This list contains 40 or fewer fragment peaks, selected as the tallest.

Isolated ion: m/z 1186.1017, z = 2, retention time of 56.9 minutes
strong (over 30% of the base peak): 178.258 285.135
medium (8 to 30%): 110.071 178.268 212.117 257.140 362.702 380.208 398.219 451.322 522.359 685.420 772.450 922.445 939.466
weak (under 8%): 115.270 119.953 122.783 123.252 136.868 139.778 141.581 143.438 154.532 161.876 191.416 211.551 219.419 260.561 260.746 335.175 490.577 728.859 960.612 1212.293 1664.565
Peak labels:
451.322 → y1
522.359 → y2
685.420 → y3
772.450 → y4
285.135 → b2
398.219 → b3
939.466 → b8
380.208 → b3-H2O
922.445 → b8-NH3
257.140 → a2
110.071 → immonium H
Proposed sequence: HFIEQGINVC(cam)LC(cam)QSYAK(tmtpro) (prob. 90%)
Mods: carbamidomethylation on C10, carbamidomethylation on C12 and a TMTpro tag on K17 | Formula: C98[13C]7H164N26[15N]2O30S2 | Calculated monoisotopic mass: 2370.1785 Da | Precursor mass error: +4.4 ppm | Intensity explained: 39% | Cleavages seen: 7 of 16 | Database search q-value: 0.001 | Protein's organism: Mus musculus | Precursor neutral mass: 2370.189 Da | Order not fixed by the main ion series: H1-F2, E4-N8, V9-Q13

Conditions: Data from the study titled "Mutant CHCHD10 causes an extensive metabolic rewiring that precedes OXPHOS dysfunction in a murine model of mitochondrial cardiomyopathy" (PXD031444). Source organism: Mus musculus. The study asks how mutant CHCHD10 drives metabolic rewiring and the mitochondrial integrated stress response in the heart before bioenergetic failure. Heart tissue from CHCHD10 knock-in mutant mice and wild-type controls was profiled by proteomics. The sample: material: heart. The proteins were cleaved with trypsin. Precursors were fragmented using HCD; instrument: Orbitrap Fusion Lumos.